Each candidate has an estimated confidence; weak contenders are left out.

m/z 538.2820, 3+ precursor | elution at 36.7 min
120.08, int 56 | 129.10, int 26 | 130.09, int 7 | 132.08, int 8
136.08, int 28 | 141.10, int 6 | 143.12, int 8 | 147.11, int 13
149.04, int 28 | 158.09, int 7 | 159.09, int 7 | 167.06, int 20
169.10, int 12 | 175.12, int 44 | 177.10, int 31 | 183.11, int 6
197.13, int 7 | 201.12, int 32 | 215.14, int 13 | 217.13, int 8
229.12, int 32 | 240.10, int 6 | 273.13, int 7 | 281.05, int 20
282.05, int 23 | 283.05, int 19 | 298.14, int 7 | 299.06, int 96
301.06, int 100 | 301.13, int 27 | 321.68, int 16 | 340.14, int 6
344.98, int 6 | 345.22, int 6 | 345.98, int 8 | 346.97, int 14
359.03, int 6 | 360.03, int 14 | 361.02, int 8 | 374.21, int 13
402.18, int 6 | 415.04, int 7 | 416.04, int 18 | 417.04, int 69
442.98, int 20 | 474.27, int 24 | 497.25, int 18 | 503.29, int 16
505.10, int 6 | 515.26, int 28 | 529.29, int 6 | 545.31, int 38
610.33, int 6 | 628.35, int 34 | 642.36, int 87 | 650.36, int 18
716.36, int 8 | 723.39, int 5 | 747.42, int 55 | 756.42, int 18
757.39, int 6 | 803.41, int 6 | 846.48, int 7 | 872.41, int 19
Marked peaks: 136.08 is Y immonium, 158.09 is y1-NH3, 175.12 is y1, 273.13 is a2, 298.14 is int. PAE, 301.13 is b2, 321.68 is y6^2, 345.22 is y3, 402.18 is b3, 474.27 is y4, 497.25 is b4-H2O, 515.26 is b4, 545.31 is y5, 610.33 is b5-H2O, 628.35 is b5, 642.36 is y6, 757.39 is y7, 872.41 is y8
Potential peptides:
1. HYTIIIDDPAEVAR (prob. 99%)
PTMs: none
Precursor error: -0.9 ppm
Explained intensity: 31%
Bond coverage: 11 of 13
Measured neutral mass: 1611.824 Da
Residues the ladder does not order: H1-Y2, V12-A13

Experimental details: The digesting enzyme was trypsin. Run on Q Exactive HF, fragmented with HCD.